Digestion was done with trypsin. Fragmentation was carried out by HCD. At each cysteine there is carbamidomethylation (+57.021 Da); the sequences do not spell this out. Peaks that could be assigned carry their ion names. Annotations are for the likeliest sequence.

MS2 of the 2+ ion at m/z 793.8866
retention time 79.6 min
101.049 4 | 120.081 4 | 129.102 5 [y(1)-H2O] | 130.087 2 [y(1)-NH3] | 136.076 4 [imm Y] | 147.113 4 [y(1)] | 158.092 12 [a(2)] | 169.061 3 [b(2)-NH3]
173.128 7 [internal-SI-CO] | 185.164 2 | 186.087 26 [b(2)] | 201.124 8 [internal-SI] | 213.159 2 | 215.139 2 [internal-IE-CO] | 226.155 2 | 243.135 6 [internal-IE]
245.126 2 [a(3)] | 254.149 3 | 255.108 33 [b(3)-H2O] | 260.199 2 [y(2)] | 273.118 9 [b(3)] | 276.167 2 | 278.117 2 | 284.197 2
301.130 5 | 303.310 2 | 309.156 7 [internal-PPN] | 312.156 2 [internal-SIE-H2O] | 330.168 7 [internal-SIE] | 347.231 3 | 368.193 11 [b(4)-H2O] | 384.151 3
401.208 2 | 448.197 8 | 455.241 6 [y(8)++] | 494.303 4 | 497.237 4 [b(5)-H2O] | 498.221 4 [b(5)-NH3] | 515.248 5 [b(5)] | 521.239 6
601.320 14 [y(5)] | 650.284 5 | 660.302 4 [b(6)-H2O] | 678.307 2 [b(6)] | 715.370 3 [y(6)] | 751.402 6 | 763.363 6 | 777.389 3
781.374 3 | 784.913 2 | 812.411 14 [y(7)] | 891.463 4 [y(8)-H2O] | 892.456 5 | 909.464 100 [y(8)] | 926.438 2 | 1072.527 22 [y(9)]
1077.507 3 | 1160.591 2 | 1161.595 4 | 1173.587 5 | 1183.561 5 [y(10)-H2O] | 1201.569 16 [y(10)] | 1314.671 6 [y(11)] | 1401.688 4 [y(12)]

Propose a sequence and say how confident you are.
NASIEYPPNPDELK
Chance of being right: 0.99

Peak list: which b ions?
b2, b3, b5 and b6.

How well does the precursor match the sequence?
The calculated m/z is 793.8885, so the error is -2.4 ppm.